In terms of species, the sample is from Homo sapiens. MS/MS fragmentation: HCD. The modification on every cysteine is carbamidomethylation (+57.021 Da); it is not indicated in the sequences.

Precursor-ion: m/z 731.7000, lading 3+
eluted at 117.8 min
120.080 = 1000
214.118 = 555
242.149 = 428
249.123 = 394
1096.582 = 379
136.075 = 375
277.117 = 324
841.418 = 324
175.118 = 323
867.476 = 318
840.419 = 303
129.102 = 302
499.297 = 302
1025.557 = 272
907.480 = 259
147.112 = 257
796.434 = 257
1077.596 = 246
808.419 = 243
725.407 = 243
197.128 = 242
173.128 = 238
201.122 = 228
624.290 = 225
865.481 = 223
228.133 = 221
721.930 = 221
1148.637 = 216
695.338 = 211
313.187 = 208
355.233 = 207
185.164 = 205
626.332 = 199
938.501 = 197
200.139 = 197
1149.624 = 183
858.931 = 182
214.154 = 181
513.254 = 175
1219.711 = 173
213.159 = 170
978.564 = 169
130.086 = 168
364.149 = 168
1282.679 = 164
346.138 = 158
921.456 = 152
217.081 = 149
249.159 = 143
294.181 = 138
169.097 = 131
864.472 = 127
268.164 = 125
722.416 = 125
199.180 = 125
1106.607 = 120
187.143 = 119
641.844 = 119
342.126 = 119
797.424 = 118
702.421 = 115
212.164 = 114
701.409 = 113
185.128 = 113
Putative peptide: FESLSEAFSVASAAAVLSHNR
Match confidence: 99%
Other candidates: none close
Formula: C96H149N27O32 | Monoisotopic mass: 2192.0862 Da | Precursor error: -3.7 ppm | Intensity explained: 43% | Protein match: Dolichyl-diphosphooligosaccharide--protein glycosyltransferase subunit 2 (RPN2, P04844) | Residues: 246-266 | Taxon: Homo sapiens | Neutral mass: 2192.078 Da | Order not shown by the fragments: F1-E2, S5-F8, S9-V10, S18-N20
Identified fragments: 175.118 y1 +R, 513.254 y4 +SHN, 626.332 y5 +L, 725.407 y6 +V, 796.434 y7 +A, 867.476 y8 +A, 938.501 y9 +A, 1025.557 y10 +S, 1096.582 y11 +A, 1282.679 y13 +SV, 641.844 y13++, 858.931 y17++, 277.117 b2 +FE, 364.149 b3 +S, 346.138 b3-H2O, 249.123 a2, 214.118 int(AAA), 242.149 int(AAV), 313.187 int(AAAV), 355.233 int(AAVL), 120.080 Imm-F